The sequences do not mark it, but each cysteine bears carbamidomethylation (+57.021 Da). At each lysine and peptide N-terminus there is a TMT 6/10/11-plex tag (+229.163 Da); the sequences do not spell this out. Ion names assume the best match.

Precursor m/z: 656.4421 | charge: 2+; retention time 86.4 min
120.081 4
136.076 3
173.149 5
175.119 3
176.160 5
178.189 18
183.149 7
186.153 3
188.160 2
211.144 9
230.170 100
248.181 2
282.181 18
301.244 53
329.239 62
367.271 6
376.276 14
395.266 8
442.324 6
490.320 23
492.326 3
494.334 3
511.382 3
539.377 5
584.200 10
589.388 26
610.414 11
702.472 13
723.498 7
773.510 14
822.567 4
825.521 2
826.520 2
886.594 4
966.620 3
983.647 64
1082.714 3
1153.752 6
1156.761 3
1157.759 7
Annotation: y1 +K (376.276); y2 +N (490.320); y3 +V (589.388); y4 +I (702.472); y5 +A (773.510); y6 +L (886.594); y7 +P (983.647); y7^2+ (492.326); b1 +V (329.239); b3 +PL (539.377); b4 +A (610.414); b5 +I (723.498); b6 +V (822.567); y7-NH3 (966.620); a1 (301.244); a3 (511.382); int. PL-CO (183.149); int. PL (211.144); int. PLA (282.181); int. PLAI (395.266); int. PLAIV (494.334); whole tag (230.170)
Sequence: VPLAIVNK
Conf.: high, 99%
Other candidates: -
Formula: C56[13C]8H112N12[15N]2O14; Error: +0.4 ppm; Backbone bonds with an ion: 7 of 7; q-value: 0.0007; Source protein: Cytoplasmic dynein 1 heavy chain 1 (DYNC1H1, Q14204); Location: 760-767; Order not shown by the fragments: none

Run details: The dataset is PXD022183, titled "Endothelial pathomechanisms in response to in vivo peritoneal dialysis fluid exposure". The sample was sourced from Homo sapiens. Enzymatic digestion was performed using trypsin. The instrument in this experiment was Q Exactive; ions were fragmented by HCD.